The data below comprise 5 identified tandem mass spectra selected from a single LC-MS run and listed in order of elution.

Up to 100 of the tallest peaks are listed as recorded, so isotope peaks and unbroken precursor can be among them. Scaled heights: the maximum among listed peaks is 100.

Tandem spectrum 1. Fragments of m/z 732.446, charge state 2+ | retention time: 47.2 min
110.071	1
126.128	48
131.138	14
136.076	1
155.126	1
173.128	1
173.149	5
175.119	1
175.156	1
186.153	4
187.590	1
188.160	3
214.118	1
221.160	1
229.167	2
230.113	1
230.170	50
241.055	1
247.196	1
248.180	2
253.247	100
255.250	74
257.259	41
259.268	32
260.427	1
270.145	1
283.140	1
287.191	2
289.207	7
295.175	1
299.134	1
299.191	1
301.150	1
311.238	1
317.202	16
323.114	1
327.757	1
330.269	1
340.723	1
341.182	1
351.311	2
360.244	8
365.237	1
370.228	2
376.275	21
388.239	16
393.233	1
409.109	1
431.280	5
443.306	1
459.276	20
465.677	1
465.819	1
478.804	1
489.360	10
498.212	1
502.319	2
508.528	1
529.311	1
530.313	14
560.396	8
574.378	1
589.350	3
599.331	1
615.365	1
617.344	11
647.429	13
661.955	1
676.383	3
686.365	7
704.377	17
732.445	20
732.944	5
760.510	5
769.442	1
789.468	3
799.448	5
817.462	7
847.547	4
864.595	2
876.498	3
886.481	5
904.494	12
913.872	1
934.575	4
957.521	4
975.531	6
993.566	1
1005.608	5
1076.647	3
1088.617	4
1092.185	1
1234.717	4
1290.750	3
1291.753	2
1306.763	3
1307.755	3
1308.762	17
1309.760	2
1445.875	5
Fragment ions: y1 +K[TMT6plex] = 376.28, y2 +L = 489.36, y3 +A = 560.40, y4 +S = 647.43, y5 +L = 760.51, y6 +S = 847.55, y7 +S = 934.58, y8 +A = 1005.61, y9 +A = 1076.65, b1 +[TMT6plex]-S = 317.20, b2 +A = 388.24, b3 +A = 459.28, b4 +A = 530.31, b5 +S = 617.34, b6 +S = 704.38, b7 +L = 817.46, b8 +S = 904.49, b9 +A = 975.53, b10 +L = 1088.62, b2-H2O = 370.23, b5-H2O = 599.33, b6-H2O = 686.37, b7-H2O = 799.45, b8-H2O = 886.48, b9-H2O = 957.52, a1 = 289.21, a2 = 360.24, a3 = 431.28, a4 = 502.32, a5 = 589.35, a6 = 676.38, a7 = 789.47, a8 = 876.50, precursor^2 = 732.45, int. AAA = 214.12, int. AAS = 230.11, int. AAAS = 301.15, tag ion = 230.17, tag reporter = 126.13, tag reporter = 131.14, precursor^2 13C = 732.94
Best match: [TMT6plex]-SAAASSLSALK[TMT6plex]
Conf.: 0.99
Molecular formula: C58[13C]8H116N14[15N]2O20
Protein's organism: Pisum sativum
Observed mass: 1462.877 Da

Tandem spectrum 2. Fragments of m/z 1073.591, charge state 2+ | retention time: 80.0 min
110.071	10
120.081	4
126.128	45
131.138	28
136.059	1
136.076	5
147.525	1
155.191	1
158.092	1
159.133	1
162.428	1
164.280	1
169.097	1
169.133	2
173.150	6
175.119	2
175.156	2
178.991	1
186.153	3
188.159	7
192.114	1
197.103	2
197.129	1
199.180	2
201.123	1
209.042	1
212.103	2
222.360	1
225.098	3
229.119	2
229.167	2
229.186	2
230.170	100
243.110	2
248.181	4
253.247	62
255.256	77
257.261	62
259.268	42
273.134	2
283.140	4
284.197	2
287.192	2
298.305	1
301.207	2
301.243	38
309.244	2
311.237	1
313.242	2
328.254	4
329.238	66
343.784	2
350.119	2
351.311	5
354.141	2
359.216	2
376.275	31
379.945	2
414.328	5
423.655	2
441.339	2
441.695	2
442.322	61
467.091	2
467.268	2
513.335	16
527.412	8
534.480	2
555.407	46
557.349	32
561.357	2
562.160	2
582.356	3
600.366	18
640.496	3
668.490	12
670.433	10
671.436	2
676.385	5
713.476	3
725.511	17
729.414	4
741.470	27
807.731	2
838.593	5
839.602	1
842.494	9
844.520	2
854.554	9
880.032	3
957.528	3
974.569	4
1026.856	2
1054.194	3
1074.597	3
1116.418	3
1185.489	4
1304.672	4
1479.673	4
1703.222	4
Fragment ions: y1 +K[+229.1629] = 376.28, y2 +H = 513.34, y3 +S = 600.37, y4 +E = 729.41, y5 +L = 842.49, y6 +D = 957.53, b1 +[+229.1629]-V = 329.24, b2 +L = 442.32, b3 +L = 555.41, b4 +L = 668.49, b5 +G = 725.51, b6 +L = 838.59, b10 = 1304.67, y3-H2O = 582.36, a1 = 301.24, a2 = 414.33, a3 = 527.41, a4 = 640.50, int. LLG = 284.20, int. LSC[+45.9877] = 350.12, int. ESH = 354.14, int. SC[+45.9877]DD = 467.09, immonium H = 110.07, tag ion = 230.17, tag reporter = 126.13, tag reporter = 131.14, b6 13C = 839.60
Best match: [+229.1629]-VLLLGLSC[+45.9877]DDLESHK[+229.1629]
Conf.: 0.90
Protein's organism: Pisum sativum
Observed mass: 2145.167 Da

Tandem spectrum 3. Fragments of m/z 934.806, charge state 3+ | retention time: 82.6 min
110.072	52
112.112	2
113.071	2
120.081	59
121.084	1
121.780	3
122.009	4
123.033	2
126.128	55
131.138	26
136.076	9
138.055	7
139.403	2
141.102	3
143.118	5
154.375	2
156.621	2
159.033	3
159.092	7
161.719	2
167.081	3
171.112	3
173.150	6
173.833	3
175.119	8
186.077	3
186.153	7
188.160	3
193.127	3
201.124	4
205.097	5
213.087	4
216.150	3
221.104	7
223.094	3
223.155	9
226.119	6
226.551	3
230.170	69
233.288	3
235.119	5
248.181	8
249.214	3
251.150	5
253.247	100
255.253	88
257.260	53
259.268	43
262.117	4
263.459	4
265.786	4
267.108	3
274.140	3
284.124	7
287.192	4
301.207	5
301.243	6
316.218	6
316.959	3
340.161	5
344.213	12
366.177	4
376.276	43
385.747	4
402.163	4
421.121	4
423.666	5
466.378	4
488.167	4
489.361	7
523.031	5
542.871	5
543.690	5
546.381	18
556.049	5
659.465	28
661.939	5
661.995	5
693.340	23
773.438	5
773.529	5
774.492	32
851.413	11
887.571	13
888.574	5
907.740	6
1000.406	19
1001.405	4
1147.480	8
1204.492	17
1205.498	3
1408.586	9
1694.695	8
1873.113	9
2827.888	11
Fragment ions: y1 +K[+229.1629] = 376.28, y2 +I = 489.36, y3 +G = 546.38, y4 +L = 659.47, y5 +D = 774.49, y6 +I = 887.57, b1 +[+229.1629]-N = 344.21, b4 +FSD = 693.34, b6 +TG = 851.41, b7 +C[+45.9877] = 1000.41, b8 +F = 1147.48, b9 +G = 1204.49, b11 +FG = 1408.59, a1 = 316.22, int. GFG = 262.12, int. HID = 366.18, immonium H = 110.07, immonium F = 120.08, tag ion = 230.17, tag reporter = 126.13, tag reporter = 131.14, immonium F 13C = 121.08, y6 13C = 888.57, b7 13C = 1001.41, b9 13C = 1205.50
Best match: [+229.1629]-NFSDTGC[+45.9877]FGFGIQEHIDLGIK[+229.1629]
Conf.: 0.90
Observed mass: 2801.396 Da

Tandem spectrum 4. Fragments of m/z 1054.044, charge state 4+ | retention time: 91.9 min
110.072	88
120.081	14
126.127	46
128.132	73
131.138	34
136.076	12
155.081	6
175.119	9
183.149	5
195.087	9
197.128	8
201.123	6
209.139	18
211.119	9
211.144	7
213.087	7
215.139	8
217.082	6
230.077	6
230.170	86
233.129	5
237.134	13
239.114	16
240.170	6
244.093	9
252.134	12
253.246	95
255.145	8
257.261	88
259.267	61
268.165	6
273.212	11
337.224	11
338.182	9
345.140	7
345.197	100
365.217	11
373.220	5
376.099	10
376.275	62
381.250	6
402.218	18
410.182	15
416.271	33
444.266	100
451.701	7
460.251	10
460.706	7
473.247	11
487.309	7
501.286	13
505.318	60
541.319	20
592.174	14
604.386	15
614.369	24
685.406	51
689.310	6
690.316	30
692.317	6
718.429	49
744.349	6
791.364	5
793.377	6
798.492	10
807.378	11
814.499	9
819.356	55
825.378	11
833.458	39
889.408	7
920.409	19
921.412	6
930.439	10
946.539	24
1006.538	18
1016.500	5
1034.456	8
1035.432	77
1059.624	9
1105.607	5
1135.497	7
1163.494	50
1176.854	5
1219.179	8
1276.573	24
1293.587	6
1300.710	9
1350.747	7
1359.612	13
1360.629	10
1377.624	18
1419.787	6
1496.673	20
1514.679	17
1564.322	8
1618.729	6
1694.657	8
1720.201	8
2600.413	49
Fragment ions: y1 +K[+229.1629] = 376.28, y2 +E = 505.32, y3 +V = 604.39, y4 +N = 718.43, y5 +D = 833.46, y6 +I = 946.54, y7 +L = 1059.62, y19^2 = 1219.18, y20 +Y = 2600.41, y20^2 = 1300.71, b1 +[+229.1629]-D = 345.20, b2 +V = 444.27, b3 +P = 541.32, b4 +C[+45.9877] = 690.32, b5 +E = 819.36, b6 +T = 920.41, b7 +D = 1035.43, b8 +Q = 1163.49, b9 +L = 1276.57, b10 +T = 1377.62, b11 +H = 1514.68, b12^2 +V = 807.38, y2-H2O = 487.31, b10-H2O = 1359.61, b11-H2O = 1496.67, a2 = 416.27, a5 = 791.36, a8 = 1135.50, int. VP = 197.13, int. SI = 201.12, int. HV-CO = 209.14, int. TH-CO = 211.12, int. PD = 213.09, int. LT = 215.14, int. TD = 217.08, int. DN = 230.08, int. HV = 237.13, int. TH = 239.11, int. DQ = 244.09, int. THV = 338.18, int. TDQ = 345.14, int. PC[+45.9877]E = 376.10, int. PC[+45.9877]ETD = 592.17, immonium H = 110.07, immonium F = 120.08, immonium Y = 136.08, tag ion = 230.17, tag reporter = 126.13, tag reporter = 128.13, tag reporter = 131.14, b6 13C = 921.41
Best match: [+229.1629]-DVPC[+45.9877]ETDQLTHVYTFIIRPDATYSILIDNVEK[+229.1629]
Conf.: 0.90
Protein's organism: Pisum sativum
Observed mass: 4212.147 Da

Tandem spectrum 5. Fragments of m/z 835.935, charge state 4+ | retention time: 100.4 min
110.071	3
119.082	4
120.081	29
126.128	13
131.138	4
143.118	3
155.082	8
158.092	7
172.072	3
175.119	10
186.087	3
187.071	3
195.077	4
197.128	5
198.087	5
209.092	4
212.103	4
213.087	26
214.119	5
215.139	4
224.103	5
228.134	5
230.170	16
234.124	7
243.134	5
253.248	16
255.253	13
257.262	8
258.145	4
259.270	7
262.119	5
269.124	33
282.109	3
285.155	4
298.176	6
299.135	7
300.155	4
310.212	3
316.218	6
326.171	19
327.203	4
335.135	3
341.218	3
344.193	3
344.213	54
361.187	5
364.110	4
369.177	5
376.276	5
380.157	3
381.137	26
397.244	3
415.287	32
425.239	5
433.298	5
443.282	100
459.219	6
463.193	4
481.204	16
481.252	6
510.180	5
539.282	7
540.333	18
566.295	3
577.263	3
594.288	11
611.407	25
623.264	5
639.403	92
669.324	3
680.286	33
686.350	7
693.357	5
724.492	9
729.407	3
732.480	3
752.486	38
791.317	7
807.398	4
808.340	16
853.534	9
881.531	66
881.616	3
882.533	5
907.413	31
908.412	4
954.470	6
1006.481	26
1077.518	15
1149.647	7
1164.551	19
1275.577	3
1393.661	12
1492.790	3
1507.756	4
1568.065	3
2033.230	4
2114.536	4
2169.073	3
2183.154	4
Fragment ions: y1 +R = 175.12, y3 +GC[+45.9877] = 381.14, y4 +E = 510.18, y5 +L = 623.26, y6 +G = 680.29, y7 +Q = 808.34, y8 +V = 907.41, y9 +V = 1006.48, y10 +A = 1077.52, y11 +S = 1164.55, y13 +TQ = 1393.66, b1 +[+229.1629]-N = 344.21, b2 +V = 443.28, b3 +P = 540.33, b4 +V = 639.40, b5 +I = 752.49, b6 +E = 881.53, b9 +PGN = 1149.65, y1-NH3 = 158.09, y3-NH3 = 364.11, y7-NH3 = 791.32, y12-NH3 = 1275.58, a1 = 316.22, a2 = 415.29, a4 = 611.41, a5 = 724.49, a6 = 853.53, int. PG = 155.08, int. GN = 172.07, int. QG = 186.09, int. EG = 187.07, int. VP = 197.13, int. NP = 212.10, int. PD = 213.09, int. VN = 214.12, int. IT = 215.14, int. VQ = 228.13, int. NF-CO = 234.12, int. IE = 243.13, int. SAV = 258.15, int. NF = 262.12, int. PGN = 269.12, int. VQG = 285.16, int. GLE = 300.16, int. PVI = 310.21, int. PDI = 326.17, int. IVN = 327.20, int. VNF = 361.19, int. PDIV = 425.24, int. PGNPD = 481.20, int. PDIVN = 539.28, int. PGNPDI = 594.29, int. PDIVNF = 686.35, immonium F = 120.08, tag ion = 230.17, tag reporter = 126.13, tag reporter = 131.14, b6 13C = 882.53, y8 13C = 908.41
Best match: [+229.1629]-NVPVIEPGNPDIVNFITQSAVVQGLEGC[+45.9877]R
Conf.: 0.90
Observed mass: 3339.711 Da

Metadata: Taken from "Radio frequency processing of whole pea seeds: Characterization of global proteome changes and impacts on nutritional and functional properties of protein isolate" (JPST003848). Derived from Lathyrus oleraceus subsp. oleraceus. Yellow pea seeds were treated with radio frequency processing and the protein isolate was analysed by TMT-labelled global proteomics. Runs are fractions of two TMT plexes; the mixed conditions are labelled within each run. Conditions of this sample: material: seed protein isolate. The digest was prepared with trypsin. Spectra were acquired on Q Exactive.